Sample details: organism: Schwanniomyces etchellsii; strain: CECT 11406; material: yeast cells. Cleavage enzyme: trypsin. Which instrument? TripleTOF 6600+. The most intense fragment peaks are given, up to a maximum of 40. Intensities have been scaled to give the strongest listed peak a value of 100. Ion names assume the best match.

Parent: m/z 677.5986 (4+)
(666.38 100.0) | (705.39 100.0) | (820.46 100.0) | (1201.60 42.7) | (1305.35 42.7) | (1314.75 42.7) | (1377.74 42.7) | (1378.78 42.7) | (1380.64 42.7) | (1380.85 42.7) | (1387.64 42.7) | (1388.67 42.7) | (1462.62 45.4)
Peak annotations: y6 at 705.39; y12 at 1377.74; b11 at 1201.60; b13 at 1387.64; b7-H2O at 666.38
Proposed peptide: LSIEGAIEC(+57.02)DLEGFQILNSPIFNK
ID confidence: 60%